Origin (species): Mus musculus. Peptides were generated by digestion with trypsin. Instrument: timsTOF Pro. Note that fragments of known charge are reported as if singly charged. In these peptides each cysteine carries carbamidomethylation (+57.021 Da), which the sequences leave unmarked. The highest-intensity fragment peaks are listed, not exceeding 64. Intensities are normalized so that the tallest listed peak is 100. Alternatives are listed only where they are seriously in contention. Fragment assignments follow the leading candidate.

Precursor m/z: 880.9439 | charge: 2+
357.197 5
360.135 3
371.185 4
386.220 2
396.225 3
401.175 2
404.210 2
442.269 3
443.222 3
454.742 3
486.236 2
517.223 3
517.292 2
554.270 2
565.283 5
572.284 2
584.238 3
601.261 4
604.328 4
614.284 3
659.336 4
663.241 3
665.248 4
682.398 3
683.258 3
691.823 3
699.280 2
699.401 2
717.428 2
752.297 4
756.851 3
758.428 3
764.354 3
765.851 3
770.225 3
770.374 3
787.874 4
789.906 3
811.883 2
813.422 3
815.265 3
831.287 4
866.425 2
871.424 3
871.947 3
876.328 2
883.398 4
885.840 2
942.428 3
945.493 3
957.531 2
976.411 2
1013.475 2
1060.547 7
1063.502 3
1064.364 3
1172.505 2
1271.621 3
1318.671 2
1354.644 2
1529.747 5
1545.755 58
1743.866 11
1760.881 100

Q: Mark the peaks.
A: 357.197 is int KPM, 404.210 is y3+, 486.236 is int PMKE, 517.292 is y4+, 601.261 is int PMKED, 604.328 is y5+, 614.284 is b11-NH3++, 659.336 is y11++, 699.401 is y6-H2O+, 717.428 is y6+, 871.947 is prec-H2O++, 945.493 is y8+, 1060.547 is y9+, 1545.755 is y13+, 1760.881 is prec+

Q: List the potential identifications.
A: SKPMKEDNNLSLQEK, probability 99%

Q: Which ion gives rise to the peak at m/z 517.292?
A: At m/z 517.292 the ion is y4+, which denotes the last 4 residues (LQEK), charge 1+.

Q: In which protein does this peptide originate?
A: Ras GTPase-activating-like protein IQGAP1 (Iqgap1, Q9JKF1), residues 1441 to 1455.

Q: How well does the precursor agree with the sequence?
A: Using the theoretical m/z of 880.9460, one obtains an error of -2.4 ppm.

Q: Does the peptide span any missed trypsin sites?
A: The chain stayed uncut after K5, which makes 1.